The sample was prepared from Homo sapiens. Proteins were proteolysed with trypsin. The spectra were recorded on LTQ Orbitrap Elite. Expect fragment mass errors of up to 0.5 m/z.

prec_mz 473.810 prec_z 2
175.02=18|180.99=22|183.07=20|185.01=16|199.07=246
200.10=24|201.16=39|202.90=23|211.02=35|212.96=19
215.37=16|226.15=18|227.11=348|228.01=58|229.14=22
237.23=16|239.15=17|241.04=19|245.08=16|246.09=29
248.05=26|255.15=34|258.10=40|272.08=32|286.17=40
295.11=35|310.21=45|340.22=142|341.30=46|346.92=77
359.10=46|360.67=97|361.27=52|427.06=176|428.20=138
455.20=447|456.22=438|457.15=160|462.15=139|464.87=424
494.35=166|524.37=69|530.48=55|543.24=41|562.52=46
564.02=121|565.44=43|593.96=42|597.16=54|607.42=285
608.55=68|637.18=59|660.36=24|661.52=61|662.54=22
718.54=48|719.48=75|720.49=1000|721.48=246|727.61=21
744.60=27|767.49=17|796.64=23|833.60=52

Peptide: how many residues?
Residues: 8.

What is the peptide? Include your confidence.
  LLLEDLVK(+4), 0.90

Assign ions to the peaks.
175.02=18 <?>|180.99=22 <?>|183.07=20 <?>|185.01=16 <?>|199.07=246 <a2>
200.10=24 <?>|201.16=39 <?>|202.90=23 <?>|211.02=35 <?>|212.96=19 <?>
215.37=16 <?>|226.15=18 <?>|227.11=348 <b2>|228.01=58 <?>|229.14=22 <?>
237.23=16 <?>|239.15=17 <?>|241.04=19 <?>|245.08=16 <?>|246.09=29 <?>
248.05=26 <?>|255.15=34 <?>|258.10=40 <?>|272.08=32 <?>|286.17=40 <?>
295.11=35 <?>|310.21=45 <?>|340.22=142 <b3>|341.30=46 <?>|346.92=77 <?>
359.10=46 <?>|360.67=97 <y6^2+>|361.27=52 <?>|427.06=176 <?>|428.20=138 <?>
455.20=447 <?>|456.22=438 <?>|457.15=160 <?>|462.15=139 <?>|464.87=424 <p-18^2+>
494.35=166 <?>|524.37=69 <?>|530.48=55 <?>|543.24=41 <?>|562.52=46 <?>
564.02=121 <?>|565.44=43 <?>|593.96=42 <?>|597.16=54 <?>|607.42=285 <y5>
608.55=68 <y5 13C>|637.18=59 <?>|660.36=24 <?>|661.52=61 <?>|662.54=22 <?>
718.54=48 <?>|719.48=75 <?>|720.49=1000 <y6>|721.48=246 <y6 13C>|727.61=21 <?>
744.60=27 <?>|767.49=17 <?>|796.64=23 <b7>|833.60=52 <y7>

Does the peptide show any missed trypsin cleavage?
No missed sites.

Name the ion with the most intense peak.
Peak m/z 720.49 -> y6: the last 6 residues (LEDLVK), charge 1+.

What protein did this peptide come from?
Acetyl-CoA carboxylase 1 (ACACA, Q13085), residues 2222 to 2229.

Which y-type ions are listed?
y5, y6 and y7.